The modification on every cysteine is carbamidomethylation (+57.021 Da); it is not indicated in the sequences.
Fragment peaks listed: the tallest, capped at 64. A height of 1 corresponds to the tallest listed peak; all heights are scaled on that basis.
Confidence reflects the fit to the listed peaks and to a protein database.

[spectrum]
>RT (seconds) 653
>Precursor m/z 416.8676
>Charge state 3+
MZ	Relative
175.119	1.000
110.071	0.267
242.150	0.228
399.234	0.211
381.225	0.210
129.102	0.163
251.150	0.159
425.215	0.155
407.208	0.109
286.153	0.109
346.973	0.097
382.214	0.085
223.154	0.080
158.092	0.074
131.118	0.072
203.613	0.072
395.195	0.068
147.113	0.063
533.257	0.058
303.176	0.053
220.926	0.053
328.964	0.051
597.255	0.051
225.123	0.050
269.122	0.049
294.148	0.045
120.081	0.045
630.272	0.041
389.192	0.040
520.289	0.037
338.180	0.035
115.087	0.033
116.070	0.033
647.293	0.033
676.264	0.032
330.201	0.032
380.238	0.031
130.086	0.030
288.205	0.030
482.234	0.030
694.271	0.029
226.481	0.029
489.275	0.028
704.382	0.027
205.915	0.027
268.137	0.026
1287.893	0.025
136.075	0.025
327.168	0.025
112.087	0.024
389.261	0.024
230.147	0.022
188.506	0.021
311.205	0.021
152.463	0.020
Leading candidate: HLSSLNDSTM[Oxidation]K (near certain, 99%)
Mods: oxidation on M10; Chemical formula: C50H85N15O20S; Error: -0.5 ppm; Intensity explained: 30%; Cleavages seen: 7 of 10; Protein: Protein DIA2 (DIA2, Q08496); Location: 626-636; Organism: Saccharomyces cerevisiae; Precursor neutral mass: 1247.581 Da; Cleavage: one end was not made by the enzyme; Residues whose order the peaks leave open: H1-L2, L5-N6, D7-S8
Ions assigned:
110.071,Imm-H
129.102,y1-H2O
130.086,y1-NH3
147.113,y1
223.154,a2
251.150,b2
294.148,y2
338.180,b3
395.195,y3
407.208,b4-H2O
425.215,b4
520.289,b5-H2O
533.257,y5-CH4SO
597.255,y5
694.271,y6-NH3

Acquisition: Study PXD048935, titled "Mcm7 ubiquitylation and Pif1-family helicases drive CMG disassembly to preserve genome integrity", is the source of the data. The sample was sourced from Saccharomyces cerevisiae. Conditions of this sample: strain: W303 background; material: cell extract immunoprecipitate; time: mid S-phase; extract: IgG immunoprecipitation, gel lane cut into 40 slices. Peptides were produced with trypsin as the protease. The spectra were recorded on Orbitrap Exploris 480.